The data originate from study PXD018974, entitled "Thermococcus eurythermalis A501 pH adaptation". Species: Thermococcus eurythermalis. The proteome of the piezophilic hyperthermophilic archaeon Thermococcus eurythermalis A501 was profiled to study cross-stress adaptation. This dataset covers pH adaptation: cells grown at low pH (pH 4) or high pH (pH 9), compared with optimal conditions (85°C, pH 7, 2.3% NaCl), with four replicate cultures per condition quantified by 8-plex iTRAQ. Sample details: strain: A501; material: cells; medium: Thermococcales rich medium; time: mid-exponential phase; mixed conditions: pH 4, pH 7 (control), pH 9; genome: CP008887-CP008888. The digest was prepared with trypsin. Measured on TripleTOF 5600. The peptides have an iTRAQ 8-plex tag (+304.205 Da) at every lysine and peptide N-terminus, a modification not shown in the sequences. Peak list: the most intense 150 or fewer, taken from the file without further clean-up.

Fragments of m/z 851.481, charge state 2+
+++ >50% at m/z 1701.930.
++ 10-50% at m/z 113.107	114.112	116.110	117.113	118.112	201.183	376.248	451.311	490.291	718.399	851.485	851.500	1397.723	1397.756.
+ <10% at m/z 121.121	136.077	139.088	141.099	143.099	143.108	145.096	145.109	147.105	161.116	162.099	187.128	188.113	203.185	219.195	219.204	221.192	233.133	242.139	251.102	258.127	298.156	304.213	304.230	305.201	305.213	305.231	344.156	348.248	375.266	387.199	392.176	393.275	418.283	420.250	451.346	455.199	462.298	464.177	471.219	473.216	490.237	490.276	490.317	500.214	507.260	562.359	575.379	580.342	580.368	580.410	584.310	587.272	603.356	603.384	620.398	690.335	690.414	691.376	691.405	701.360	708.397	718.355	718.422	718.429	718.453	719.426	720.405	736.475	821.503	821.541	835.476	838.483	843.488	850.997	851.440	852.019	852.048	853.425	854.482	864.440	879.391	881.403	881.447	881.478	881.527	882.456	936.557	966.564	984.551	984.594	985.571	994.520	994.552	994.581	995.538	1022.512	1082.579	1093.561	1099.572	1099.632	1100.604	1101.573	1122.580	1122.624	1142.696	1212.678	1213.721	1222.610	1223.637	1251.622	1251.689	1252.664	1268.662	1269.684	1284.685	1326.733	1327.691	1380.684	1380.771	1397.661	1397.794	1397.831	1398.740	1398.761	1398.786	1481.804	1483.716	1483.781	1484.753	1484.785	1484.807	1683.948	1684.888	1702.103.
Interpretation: ANIDYLQEK [0.99]
Modified residues: only the fixed ones
Bond coverage: 8 of 8
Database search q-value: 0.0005
Taxon: Thermococcus eurythermalis
Measured neutral mass: 1700.947 Da
Stretches of unproven order: none
Ion assignments:
451.311: y1
580.368: y2
708.397: y3
821.503: y4
984.551: y5
1099.572: y6
1212.678: y7
1326.733: y8
376.248: b1
490.291: b2
603.384: b3
718.399: b4
881.478: b5
994.552: b6
1122.624: b7
1251.622: b8
562.359: y2-H2O
690.414: y3-H2O
691.405: y3-NH3
966.564: y5-H2O
1082.579: y6-NH3
701.360: b4-NH3
864.440: b5-NH3
348.248: a1
462.298: a2
575.379: a3
851.485: precursor++
392.176: IDY internal
136.077: imm. Y
305.213: cleaved tag
113.107: tag reporter
114.112: tag reporter
116.110: tag reporter
117.113: tag reporter
118.112: tag reporter
121.121: tag reporter
985.571: y5 iso1